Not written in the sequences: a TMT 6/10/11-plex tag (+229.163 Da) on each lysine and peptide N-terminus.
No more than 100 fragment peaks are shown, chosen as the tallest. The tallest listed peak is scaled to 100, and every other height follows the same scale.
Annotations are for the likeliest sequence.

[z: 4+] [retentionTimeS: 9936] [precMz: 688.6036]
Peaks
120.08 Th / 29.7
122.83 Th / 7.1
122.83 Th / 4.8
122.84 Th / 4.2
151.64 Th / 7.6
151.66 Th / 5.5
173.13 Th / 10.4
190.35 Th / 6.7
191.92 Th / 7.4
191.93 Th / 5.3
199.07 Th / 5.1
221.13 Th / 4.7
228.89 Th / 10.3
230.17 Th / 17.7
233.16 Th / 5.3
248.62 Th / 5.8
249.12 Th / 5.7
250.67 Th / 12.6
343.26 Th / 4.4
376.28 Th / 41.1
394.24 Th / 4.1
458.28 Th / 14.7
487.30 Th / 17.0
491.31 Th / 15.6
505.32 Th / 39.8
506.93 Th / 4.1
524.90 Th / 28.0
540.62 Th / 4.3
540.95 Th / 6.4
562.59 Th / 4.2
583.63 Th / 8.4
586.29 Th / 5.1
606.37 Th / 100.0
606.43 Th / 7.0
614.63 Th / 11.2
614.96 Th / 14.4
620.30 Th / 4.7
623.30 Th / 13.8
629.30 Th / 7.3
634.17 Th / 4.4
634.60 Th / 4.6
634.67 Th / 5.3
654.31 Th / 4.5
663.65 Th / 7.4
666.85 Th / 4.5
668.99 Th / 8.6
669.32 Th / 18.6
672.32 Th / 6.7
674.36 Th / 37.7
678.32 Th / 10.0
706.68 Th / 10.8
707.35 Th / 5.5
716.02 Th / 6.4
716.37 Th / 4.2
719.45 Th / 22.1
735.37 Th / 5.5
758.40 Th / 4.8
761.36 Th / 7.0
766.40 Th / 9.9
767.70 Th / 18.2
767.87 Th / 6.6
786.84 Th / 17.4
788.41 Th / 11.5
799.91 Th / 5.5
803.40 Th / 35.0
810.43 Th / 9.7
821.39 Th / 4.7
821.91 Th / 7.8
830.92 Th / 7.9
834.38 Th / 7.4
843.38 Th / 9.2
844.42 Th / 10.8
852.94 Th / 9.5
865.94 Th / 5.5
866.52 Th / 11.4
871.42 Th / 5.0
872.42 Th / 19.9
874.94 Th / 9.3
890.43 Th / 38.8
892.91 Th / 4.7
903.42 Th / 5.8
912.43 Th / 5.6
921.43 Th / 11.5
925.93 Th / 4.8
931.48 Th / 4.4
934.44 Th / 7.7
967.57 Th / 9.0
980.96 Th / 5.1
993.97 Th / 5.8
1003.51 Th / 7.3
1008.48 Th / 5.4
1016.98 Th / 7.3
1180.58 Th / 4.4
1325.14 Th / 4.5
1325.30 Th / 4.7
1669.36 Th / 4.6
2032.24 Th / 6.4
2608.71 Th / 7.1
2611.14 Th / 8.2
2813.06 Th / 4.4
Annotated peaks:
y1 +K	376.28
y2 +E	505.32
y3 +T	606.37
y4 +I	719.45
y5 +F	866.52
y6 +T	967.57
y9^2 +D[Cation:Ca]LV	666.85
y12^2 +TVS	810.43
y13^2 +E	874.94
y14^2 +I	931.48
b1 +I	343.26
b2 +D	458.28
b4 +TD	674.36
b5 +E	803.40
b6 +S	890.43
b7 +I	1003.51
y13-H2O^2	865.94
b6-H2O	872.42
int. TF-CO	221.13
int. TF	249.12
immonium F	120.08
tag ion	230.17
Best hit: IDTDESIETVSDLVTFITEK and a calcium ion in place of two protons (+37.947 Da), position not fixed by the fragments
Assignment confidence: 90%
Protein's organism: Lacticaseibacillus rhamnosus
Measured neutral mass: 2750.385 Da

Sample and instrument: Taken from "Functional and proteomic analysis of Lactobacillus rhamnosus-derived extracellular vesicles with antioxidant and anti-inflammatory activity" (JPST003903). Sample source (organism): Lacticaseibacillus rhamnosus. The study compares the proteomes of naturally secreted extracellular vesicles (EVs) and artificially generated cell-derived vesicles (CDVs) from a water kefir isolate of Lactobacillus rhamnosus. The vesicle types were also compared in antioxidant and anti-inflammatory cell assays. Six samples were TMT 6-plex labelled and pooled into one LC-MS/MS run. Sample details: strain: BS-Pro-8 (KCTC 15876BP); material: bacterial vesicles (extracellular vesicles and cell-derived vesicles, pooled); method: TMT 6-plex, nano-LC C18, Orbitrap Exploris 480; tmt channels: extracellular vesicles and cell-derived vesicles. The proteins underwent trypsin digestion. Fragmentation method: HCD.